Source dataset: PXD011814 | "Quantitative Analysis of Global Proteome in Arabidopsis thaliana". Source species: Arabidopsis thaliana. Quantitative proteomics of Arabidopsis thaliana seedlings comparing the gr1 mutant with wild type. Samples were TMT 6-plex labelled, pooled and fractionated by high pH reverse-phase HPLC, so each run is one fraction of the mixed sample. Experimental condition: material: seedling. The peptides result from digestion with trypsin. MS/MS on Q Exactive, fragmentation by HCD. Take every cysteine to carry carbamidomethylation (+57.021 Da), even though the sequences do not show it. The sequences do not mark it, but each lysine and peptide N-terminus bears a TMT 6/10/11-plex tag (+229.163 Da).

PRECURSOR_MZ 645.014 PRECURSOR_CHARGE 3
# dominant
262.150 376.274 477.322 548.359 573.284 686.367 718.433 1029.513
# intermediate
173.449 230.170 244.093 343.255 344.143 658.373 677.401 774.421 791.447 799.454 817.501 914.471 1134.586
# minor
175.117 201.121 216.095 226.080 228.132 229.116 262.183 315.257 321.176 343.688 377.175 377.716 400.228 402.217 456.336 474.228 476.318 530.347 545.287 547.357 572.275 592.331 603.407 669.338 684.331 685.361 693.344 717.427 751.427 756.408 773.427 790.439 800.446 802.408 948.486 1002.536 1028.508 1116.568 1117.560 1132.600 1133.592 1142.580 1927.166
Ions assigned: y1 +K = 376.274 | y2 +T = 477.322 | y3 +A = 548.359 | y4 +E = 677.401 | y5 +N = 791.447 | y8 +DDL = 1134.586 | b2 +GD = 402.217 | b4 +GN = 573.284 | b5 +I = 686.367 | b6 +L = 799.454 | b7 +D = 914.471 | b8 +D = 1029.513 | b9 +L = 1142.580 | y3-H2O = 530.347 | y5-H2O = 773.427 | y5-NH3 = 774.421 | y7-NH3 = 1002.536 | y8-H2O = 1116.568 | y8-NH3 = 1117.560 | b5-NH3 = 669.338 | a4 = 545.287 | a5 = 658.373 | internal LD-CO = 201.121 | internal NE-CO = 216.095 | internal NE-H2O = 226.080 | internal NI = 228.132 | internal LD = 229.116 | internal NE = 244.093 | internal LDD = 344.143 | whole tag = 230.170
Suggested sequence: GDGNILDDLNEATK [99%]
Formula: C76[13C]8H139N19[15N]2O30
Bonds covered: 11 of 13
Precursor neutral mass: 1932.020 Da